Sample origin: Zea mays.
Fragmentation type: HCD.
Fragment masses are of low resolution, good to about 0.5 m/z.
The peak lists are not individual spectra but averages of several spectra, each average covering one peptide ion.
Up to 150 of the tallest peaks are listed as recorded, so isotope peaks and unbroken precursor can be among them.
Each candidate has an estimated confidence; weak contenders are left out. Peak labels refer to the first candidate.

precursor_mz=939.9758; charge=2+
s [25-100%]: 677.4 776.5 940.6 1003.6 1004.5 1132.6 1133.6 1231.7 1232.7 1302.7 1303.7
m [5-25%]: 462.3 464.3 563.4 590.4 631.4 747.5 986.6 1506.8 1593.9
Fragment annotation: 590.4 (y5); 677.4 (y6 +S); 776.5 (y7 +V); 1003.6 (y9 +NI); 1132.6 (y10 +E); 1231.7 (y11 +V); 1302.7 (y12 +A); 1506.8 (y14 +GF); 1593.9 (y15 +S); 747.5 (b8); 986.6 (y9-NH3); 631.4 (b7-NH3); 1004.5 (y9 M+1); 1133.6 (y10 M+1); 1232.7 (y11 M+1); 1303.7 (y12 M+1)
Proposed peptides:
  LATSGFAVENIVSEQGEK, near certain, 99%
Bond coverage: 9 of 17 | Stretches of unproven order: L1-T3, G5-F6, N10-I11, E14-K18